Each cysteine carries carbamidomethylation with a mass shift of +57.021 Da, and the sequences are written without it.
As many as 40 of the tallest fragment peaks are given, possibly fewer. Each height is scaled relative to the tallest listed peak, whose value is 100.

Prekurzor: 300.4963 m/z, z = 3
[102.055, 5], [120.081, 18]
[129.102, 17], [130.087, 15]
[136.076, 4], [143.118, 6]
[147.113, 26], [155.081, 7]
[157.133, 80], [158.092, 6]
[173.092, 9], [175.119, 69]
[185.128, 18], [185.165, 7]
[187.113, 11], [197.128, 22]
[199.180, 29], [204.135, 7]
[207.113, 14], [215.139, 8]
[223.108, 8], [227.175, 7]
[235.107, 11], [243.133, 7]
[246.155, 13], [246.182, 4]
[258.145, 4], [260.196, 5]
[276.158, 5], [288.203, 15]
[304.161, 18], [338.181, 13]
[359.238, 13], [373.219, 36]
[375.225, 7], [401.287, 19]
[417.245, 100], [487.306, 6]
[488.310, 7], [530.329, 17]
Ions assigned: 102.06 (immonium E) | 158.09 (y1-NH3) | 175.12 (y1) | 304.16 (y2) | 338.18 (b3-NH3)
Top hit: TPRGPSER
Confidence: moderate, 70%
Precursor neutral mass: 898.467 Da

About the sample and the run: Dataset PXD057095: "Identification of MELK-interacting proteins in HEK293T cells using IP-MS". The sample was prepared from Homo sapiens. Experimental condition: strain: HEK293T; material: cell lysate; extract: anti-FLAG immunoprecipitate, 3×FLAG peptide eluate; time: 48 h after transfection. Protease for the digest: trypsin. How were the spectra acquired? On Q Exactive HF, using HCD.